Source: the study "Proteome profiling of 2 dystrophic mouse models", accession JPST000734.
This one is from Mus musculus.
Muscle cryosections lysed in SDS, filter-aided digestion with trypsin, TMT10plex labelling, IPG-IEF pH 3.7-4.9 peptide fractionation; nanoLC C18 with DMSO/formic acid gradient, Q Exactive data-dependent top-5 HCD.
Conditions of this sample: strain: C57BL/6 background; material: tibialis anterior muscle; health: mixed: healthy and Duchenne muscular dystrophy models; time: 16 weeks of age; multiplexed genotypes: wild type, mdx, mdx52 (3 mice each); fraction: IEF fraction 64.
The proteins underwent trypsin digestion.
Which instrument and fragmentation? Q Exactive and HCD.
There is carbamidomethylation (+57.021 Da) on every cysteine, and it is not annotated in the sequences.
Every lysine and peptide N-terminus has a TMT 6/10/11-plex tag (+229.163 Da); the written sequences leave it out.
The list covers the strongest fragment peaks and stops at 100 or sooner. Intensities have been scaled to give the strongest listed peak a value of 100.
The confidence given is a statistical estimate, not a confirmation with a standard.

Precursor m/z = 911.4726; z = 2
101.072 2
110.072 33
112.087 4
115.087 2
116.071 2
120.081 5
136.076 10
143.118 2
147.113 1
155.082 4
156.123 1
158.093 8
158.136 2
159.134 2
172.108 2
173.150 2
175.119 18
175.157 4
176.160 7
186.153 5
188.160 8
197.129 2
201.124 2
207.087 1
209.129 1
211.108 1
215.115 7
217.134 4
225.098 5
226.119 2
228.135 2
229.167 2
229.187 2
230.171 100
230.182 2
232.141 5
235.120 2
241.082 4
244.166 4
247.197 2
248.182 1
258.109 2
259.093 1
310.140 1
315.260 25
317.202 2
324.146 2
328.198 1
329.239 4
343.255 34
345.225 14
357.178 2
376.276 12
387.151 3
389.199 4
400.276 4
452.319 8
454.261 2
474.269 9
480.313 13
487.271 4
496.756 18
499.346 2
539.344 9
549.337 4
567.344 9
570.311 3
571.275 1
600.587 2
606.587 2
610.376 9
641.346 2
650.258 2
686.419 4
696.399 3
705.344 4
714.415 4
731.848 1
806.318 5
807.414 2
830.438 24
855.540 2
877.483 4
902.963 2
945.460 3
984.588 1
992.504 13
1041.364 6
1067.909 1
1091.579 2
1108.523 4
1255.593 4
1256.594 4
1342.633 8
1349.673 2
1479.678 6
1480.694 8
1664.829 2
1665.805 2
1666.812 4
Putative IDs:
  LHSFYDVQEEIGR, 99%
PTMs: only the fixed ones | Theoretical neutral mass: 1820.9260 Da | Error: +2.5 ppm | Intensity explained: 71% | Backbone bonds with an ion: 11 of 12 | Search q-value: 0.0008 | Protein: Obscurin (Obscn, A2AAJ9)
Labelled peaks: intact tag (230.17), b1+ (343.26), H immonium (110.07), a1+ (315.26), y7+ (830.44), b6++ (496.76), y1+ (175.12), y3+ (345.23), b2+ (480.31), b6+ (992.50), Y immonium (136.08), b3+ (567.34), y4+ (474.27), a2+ (452.32), y1-NH3+ (158.09), y11+ (1342.63), y2-NH3+ (215.12), y12+ (1479.68), int HS (225.10), F immonium (120.08), y2+ (232.14), int EE-H2O (241.08), R-NH3 immonium (112.09), a4+ (686.42), b4+ (714.42), y10+ M+1 (1256.59), b3-H2O+ (549.34), b5+ (877.48), y9+ (1108.52), y10+ (1255.59), int QEE (387.15), y8+ (945.46), b4-H2O+ (696.40), Q immonium (101.07), b7+ (1091.58), int QE (258.11), int VQ (228.14), parent-NH3++ (902.96), int VQE (357.18), y3-NH3+ (328.20), int HS-H2O (207.09), int EE (259.09)